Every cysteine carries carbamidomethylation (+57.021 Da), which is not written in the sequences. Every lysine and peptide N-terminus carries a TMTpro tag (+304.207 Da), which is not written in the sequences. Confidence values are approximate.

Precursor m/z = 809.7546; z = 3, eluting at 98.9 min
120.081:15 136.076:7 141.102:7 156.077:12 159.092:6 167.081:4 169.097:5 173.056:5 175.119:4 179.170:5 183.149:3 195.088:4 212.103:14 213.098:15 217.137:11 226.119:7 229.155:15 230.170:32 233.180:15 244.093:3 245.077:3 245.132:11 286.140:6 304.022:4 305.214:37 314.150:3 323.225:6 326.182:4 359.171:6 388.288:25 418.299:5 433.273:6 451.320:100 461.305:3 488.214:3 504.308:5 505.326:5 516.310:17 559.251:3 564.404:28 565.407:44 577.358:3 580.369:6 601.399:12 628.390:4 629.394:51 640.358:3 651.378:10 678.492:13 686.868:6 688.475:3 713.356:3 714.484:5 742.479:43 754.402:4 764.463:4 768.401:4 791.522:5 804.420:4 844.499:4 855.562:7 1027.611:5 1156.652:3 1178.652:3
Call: PGGLLLGDEAPNFEANTTIGH
Est. probability: 99%
Modifications: only the fixed ones
Chemical formula: C101[13C]7H168N26[15N]2O35
Theoretical neutral mass: 2426.2402 Da
Explained intensity: 35%
Bonds covered: 10 of 20
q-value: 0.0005
Taxon: Rattus norvegicus
Precursor neutral mass: 2426.242 Da
Specificity: one end was not made by the enzyme
Order not fixed by the main ion series: P1-G3, G7-D8, A10-E14, A15-T18
Assigned peaks: 629.394 b(4), 742.479 b(5), 305.214 tag ion, 516.310 b(3), 213.098 y(2), 120.081 immonium F, 156.077 y(1), 601.399 a(4), 855.562 b(6), 359.171 int. PNF, 286.140 int. LGD, 1027.611 b(8), 714.484 a(5), 326.182 y(3), 195.088 y(2)-H2O, 1156.652 b(9), 488.214 int. PNFE, 713.356 y(7), 559.251 int. PNFEA

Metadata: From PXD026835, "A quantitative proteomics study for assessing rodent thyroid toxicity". Material from Rattus norvegicus was analysed. The sample: strain: Wistar (RjHan:WI), male; material: liver; fraction: 1. Protein digestion was performed with trypsin. Instrument: Q Exactive HF; fragmentation: HCD.